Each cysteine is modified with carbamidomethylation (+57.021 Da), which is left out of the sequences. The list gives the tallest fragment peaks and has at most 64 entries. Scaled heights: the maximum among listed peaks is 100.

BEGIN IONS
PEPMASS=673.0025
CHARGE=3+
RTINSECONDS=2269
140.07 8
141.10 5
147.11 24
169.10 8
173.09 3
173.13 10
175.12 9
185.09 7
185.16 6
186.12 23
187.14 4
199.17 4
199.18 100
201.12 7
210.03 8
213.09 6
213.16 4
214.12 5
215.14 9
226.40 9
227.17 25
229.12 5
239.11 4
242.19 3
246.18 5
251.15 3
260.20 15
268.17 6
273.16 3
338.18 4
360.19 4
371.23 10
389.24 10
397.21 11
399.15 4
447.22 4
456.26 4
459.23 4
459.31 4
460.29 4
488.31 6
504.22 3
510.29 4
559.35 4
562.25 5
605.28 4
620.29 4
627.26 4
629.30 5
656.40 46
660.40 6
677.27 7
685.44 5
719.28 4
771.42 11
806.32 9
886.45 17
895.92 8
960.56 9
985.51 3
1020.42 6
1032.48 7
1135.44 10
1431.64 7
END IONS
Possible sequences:
  LISSGKSDDEVDDPAVELK 0.99
Theoretical neutral mass: 2015.9899 Da; Bonds covered: 10 of 18; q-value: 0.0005; Source protein: Collagen alpha-3(VI) chain (COL6A3, P12111); Order not fixed by the main ion series: S3-K6, S7-E10, P14-A15
Assignments: 147.11 -> y1; 260.20 -> y2; 389.24 -> y3; 488.31 -> y4; 656.40 -> y6; 771.42 -> y7; 886.45 -> y8; 985.51 -> y9; 1431.64 -> y13; 895.92 -> y17^2+; 227.17 -> b2; 1032.48 -> b10; 242.19 -> y2-18; 371.23 -> y3-18; 199.18 -> a2; 141.10 -> PA-28 internal; 169.10 -> PA internal; 173.13 -> IS-28 internal; 185.09 -> DP-28 internal; 186.12 -> GK internal; 201.12 -> IS internal; 213.09 -> DP internal; 229.12 -> EV internal; 268.17 -> PAV internal; 273.16 -> SGK internal; 360.19 -> SSGK internal; 397.21 -> PAVE internal; 399.15 -> DDPA internal; 510.29 -> PAVEL internal

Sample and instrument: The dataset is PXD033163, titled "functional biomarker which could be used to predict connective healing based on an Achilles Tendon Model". The sample was prepared from Homo sapiens. The sample: material: Achilles tendon biopsy; clinical group: acute Achilles tendon rupture; method: C18 nanoLC, Q Exactive HF, data-dependent HCD. Digest: trypsin. Fragmentation type: HCD.